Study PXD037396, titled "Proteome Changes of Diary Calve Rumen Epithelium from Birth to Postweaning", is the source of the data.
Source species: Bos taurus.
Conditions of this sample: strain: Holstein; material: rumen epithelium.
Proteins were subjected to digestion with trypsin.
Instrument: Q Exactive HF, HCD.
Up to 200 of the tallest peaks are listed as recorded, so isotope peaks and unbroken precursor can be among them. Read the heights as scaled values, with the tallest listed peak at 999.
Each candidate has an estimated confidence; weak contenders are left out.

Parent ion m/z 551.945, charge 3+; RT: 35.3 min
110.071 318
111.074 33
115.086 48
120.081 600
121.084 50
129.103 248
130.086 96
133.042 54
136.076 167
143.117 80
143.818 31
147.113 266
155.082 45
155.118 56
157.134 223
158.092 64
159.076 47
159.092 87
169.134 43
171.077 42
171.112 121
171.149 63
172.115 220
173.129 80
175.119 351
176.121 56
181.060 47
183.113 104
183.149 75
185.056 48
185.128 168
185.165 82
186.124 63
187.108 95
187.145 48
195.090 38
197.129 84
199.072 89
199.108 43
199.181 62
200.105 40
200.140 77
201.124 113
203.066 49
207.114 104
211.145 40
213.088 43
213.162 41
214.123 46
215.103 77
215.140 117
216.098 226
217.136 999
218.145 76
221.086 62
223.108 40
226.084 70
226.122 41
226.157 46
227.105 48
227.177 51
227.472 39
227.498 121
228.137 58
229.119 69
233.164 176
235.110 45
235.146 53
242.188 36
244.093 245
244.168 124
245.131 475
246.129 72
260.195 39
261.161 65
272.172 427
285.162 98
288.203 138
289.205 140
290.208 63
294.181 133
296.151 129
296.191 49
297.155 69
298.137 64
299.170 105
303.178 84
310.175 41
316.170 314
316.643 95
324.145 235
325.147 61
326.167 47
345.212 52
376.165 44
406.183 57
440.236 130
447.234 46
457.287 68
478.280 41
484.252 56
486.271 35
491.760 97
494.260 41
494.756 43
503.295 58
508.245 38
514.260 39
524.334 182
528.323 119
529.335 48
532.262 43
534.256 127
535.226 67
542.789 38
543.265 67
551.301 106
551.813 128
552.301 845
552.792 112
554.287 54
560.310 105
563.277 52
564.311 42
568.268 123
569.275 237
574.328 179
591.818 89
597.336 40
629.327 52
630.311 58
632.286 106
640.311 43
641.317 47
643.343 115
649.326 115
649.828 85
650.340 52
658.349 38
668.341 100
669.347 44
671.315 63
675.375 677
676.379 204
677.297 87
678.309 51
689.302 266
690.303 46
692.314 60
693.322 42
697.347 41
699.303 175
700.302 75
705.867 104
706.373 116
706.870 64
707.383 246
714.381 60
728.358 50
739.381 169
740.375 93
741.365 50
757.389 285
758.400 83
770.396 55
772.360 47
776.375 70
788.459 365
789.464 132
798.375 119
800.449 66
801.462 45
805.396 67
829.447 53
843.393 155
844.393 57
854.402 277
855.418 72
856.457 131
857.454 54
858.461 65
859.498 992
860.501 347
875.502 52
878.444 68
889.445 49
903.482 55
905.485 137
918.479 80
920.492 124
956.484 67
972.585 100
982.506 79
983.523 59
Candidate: NELDSLKDAVEHQR
How sure: secure, 99%
Modified residues: none; Molecular formula: C68H112N22O26; Explained intensity: 15%; Bonds covered: 12 of 13; Protein: Kinectin 1 (KTN1, A0AAA9SFW6)
Fragment matches: y1 (175.119), imm(H) (110.071), y7 (854.402), b2 (244.093), y4 (569.275), a2 (216.098), y6 (739.381), y3 (440.236), y12++ M+1 (706.373), y11++ (649.326), y12++ (705.867), y5 (668.341), y8++ (491.760), y10++ (591.818), y11++ M+1 (649.828), y2 (303.178), y8 (982.506), b2-H2O (226.084), y12++ M+2 (706.870), y1-NH3 (158.092), y1 M+1 (176.121), y13++ (770.396), y5-H2O (650.340), y5-NH3++ (326.167), y5 M+1 (669.347), y11-H2O++ (640.311), y12-NH3++ (697.347), imm(H) M+1 (111.074)
Apparently also in the isolation window: HWPFMVVNDAGRPK, 3+, precursor 551.95. Ions: y1 (147.113), b2 (324.145), y4 (457.287), y5 (528.323), b4 (568.268), b5 (699.303), y7 (757.389), b6 (798.375), y8 (856.457)